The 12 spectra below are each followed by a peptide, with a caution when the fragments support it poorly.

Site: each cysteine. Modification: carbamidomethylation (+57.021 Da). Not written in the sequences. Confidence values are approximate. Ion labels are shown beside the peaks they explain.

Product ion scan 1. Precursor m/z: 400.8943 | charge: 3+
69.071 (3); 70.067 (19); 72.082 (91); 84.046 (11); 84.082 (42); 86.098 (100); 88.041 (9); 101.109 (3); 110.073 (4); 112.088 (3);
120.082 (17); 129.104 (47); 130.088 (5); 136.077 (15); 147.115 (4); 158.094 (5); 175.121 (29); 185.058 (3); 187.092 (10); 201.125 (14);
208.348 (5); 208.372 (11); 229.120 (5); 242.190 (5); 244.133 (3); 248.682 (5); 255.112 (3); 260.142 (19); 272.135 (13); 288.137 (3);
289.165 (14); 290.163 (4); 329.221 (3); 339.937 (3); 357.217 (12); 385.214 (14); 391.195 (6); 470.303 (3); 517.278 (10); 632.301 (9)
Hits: unidentified

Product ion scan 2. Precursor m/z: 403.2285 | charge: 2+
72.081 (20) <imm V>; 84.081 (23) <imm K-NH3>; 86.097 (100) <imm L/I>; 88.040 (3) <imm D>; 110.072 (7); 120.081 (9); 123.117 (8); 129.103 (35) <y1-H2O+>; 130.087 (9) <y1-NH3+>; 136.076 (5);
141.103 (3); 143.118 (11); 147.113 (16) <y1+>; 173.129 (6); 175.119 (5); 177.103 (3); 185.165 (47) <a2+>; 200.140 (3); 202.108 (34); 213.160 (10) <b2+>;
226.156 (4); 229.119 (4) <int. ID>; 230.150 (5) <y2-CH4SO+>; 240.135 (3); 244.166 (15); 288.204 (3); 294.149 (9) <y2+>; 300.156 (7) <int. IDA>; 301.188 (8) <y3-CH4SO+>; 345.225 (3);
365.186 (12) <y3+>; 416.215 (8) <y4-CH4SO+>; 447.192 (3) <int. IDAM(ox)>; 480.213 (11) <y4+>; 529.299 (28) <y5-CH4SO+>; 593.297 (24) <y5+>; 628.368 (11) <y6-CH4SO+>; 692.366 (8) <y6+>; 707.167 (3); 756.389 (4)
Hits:
1. IVIDAM(ox)K [high]
Theoretical neutral mass: 804.4415 Da

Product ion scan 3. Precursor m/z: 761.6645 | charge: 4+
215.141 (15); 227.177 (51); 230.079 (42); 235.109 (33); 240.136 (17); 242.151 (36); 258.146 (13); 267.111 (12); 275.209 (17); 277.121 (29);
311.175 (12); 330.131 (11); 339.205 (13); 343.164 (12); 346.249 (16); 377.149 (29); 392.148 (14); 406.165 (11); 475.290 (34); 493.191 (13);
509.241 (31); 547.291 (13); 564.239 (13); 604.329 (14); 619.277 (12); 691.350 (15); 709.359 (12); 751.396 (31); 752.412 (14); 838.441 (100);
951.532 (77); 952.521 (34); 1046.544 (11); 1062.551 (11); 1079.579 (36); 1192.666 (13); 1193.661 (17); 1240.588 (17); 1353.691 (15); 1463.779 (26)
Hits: unknown

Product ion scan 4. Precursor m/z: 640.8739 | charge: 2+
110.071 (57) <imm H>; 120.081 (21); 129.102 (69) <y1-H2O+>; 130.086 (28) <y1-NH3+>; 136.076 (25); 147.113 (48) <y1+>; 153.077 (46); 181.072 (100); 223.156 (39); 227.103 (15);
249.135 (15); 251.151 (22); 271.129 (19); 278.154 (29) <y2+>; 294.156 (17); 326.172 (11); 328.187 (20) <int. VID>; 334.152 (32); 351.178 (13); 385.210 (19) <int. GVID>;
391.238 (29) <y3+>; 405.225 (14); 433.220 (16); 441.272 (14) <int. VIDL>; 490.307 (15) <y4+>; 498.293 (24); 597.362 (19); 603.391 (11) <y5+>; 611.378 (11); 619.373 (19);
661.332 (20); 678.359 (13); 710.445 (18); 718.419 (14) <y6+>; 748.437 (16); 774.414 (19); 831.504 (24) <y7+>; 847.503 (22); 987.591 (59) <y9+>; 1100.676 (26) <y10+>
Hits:
1. (ac)-HIGVIDLVLMK picked at isotope +1 [fairly high]
Theoretical neutral mass: 1278.7370 Da

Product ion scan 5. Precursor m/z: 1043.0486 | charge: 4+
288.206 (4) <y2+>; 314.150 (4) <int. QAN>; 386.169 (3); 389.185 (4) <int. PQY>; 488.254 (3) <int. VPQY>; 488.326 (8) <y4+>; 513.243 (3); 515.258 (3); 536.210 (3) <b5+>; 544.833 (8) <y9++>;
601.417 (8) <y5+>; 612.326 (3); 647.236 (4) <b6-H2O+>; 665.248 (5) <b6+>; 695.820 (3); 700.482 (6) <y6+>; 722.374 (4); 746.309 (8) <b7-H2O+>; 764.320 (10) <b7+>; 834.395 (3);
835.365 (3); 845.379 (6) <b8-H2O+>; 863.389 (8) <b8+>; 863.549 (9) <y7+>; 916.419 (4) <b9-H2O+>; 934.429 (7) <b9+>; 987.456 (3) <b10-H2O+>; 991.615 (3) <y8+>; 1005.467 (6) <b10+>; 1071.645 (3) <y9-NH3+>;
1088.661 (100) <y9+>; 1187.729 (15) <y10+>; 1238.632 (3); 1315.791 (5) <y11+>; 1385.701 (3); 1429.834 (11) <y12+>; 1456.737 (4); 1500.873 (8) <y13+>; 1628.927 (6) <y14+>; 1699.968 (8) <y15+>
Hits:
1. ATM(ox)TDEVVAATTNSILTQSAMAMIAQANQVPQYVLSLLR picked at isotope +2 [medium]
2. ATM(ox)TDEVVAATTN(deam)SILTQSAMAMIAQANQVPQYVLSLLR picked at isotope +1 [very low]

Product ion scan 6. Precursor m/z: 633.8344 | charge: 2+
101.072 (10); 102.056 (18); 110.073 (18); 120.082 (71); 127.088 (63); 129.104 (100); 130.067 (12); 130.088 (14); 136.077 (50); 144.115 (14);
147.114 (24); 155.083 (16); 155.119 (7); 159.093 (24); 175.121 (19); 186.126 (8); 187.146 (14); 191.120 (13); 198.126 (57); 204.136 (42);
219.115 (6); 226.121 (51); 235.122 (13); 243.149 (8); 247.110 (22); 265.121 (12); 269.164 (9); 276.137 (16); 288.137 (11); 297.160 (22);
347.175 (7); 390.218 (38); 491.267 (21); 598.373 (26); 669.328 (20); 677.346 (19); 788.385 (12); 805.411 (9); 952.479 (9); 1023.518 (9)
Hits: unassigned

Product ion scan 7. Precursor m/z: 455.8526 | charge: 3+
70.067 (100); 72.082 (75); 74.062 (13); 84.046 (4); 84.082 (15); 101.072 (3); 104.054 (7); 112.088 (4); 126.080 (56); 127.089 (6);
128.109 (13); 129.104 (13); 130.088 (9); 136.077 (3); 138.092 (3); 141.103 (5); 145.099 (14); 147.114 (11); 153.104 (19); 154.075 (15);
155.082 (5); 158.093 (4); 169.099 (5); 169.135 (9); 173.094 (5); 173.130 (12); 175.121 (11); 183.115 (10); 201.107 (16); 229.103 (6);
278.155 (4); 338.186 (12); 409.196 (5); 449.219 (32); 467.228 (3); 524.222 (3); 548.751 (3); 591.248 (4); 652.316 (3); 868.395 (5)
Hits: unassigned

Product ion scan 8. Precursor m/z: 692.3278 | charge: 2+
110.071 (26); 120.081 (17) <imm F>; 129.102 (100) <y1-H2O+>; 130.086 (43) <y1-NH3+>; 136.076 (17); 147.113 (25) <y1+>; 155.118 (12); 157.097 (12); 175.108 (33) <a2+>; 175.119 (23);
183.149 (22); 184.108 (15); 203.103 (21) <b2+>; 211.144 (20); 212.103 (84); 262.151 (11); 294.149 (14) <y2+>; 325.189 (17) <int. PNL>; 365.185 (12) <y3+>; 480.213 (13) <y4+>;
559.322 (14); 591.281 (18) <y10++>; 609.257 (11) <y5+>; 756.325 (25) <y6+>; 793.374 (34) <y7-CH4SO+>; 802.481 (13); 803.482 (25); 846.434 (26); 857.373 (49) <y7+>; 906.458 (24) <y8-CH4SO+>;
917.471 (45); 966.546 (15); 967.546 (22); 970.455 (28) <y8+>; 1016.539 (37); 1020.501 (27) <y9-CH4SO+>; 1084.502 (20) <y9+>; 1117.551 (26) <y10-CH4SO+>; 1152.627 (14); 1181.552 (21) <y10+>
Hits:
1. TTPNLTFEDAM(ox)K [high]
Theoretical neutral mass: 1382.6388 Da

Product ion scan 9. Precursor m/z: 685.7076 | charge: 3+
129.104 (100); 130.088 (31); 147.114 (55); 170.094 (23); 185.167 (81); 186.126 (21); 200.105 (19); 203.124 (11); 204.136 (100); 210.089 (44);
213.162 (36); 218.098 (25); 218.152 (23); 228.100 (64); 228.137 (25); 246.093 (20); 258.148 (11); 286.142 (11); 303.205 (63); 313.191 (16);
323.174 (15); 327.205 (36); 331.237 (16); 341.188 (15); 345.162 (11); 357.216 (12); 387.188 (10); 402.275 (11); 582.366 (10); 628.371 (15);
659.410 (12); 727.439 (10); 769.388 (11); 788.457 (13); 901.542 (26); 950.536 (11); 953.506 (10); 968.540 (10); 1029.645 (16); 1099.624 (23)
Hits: no confident match

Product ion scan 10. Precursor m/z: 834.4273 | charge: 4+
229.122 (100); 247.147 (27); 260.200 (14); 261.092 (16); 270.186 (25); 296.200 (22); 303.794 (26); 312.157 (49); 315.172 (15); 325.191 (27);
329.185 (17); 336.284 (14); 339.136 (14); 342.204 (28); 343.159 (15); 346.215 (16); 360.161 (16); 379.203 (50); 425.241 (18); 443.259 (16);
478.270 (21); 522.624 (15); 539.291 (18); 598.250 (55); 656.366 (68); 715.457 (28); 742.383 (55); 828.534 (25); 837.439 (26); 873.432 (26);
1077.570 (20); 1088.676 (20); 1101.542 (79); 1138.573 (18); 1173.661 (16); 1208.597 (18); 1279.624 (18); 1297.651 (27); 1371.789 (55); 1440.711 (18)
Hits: no confident match

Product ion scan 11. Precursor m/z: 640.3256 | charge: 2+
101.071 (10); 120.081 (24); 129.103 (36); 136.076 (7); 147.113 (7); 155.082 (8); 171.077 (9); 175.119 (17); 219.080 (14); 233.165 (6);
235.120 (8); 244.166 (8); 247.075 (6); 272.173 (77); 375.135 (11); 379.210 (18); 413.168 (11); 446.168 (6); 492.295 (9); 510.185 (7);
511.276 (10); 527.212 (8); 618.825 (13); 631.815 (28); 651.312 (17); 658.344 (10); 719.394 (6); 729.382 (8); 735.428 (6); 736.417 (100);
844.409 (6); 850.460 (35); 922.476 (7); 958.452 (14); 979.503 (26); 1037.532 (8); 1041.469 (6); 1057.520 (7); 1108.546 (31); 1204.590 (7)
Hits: no confident match

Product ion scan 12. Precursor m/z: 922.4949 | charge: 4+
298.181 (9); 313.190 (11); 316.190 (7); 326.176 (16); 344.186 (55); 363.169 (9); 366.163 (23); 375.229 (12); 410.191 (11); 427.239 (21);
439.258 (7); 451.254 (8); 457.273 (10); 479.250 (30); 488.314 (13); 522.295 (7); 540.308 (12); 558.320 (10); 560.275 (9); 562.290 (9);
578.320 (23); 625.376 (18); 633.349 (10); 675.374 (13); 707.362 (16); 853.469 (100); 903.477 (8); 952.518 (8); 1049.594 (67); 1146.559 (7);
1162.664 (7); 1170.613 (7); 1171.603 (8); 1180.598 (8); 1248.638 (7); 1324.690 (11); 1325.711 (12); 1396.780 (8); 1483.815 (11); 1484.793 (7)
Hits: unknown

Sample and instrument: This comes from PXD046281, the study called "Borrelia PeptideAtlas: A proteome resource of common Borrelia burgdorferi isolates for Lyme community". Sample species: Borreliella burgdorferi.